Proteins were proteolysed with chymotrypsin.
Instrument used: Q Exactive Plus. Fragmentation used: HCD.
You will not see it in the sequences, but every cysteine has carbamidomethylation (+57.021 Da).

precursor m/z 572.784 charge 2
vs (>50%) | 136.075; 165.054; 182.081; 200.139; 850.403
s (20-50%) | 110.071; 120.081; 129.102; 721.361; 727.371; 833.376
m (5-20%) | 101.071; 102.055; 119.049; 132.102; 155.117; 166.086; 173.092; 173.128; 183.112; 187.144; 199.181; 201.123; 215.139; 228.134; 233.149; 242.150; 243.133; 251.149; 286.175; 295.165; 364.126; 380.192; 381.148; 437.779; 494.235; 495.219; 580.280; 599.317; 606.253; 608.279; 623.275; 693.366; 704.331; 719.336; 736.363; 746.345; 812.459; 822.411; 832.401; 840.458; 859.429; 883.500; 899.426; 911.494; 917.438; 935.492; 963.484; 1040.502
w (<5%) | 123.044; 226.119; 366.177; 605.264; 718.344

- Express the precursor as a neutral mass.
  1143.553 Da [(m/z − 1.00728) × 2].

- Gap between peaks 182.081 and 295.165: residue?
  Measured gap 113.084 versus residue mass 113.084: a match to leucine or isoleucine (L/I).

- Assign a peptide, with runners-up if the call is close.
  NLQDHLEIY
Chance of being right: 99%

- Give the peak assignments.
  immonium Q = 101.07, immonium E = 102.06, immonium H = 110.07, immonium Y = 136.08, y1 = 182.08, a2 = 200.14, internal LE-CO = 215.14, b2 = 228.13, internal LQ = 242.15, internal LE = 243.13, internal HL = 251.15, y2 = 295.17, internal DHL = 366.18, internal HLE = 380.19, internal QDH = 381.15, internal LQDH = 494.24, internal DHLE = 495.22, a5 = 580.28, b5 = 608.28, a6 = 693.37, b6-NH3 = 704.33, b6 = 721.36, a7 = 822.41, b7-H2O = 832.40, b7-NH3 = 833.38, b7 = 850.40, y7-H2O = 899.43, y7 = 917.44, a8 = 935.49, b8 = 963.48

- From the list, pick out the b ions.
  b2, b5, b6, b7 and b8.

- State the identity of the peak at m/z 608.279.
  Peak at m/z 608.279, assigned b5: the first 5 residues (NLQDH), charge 1+.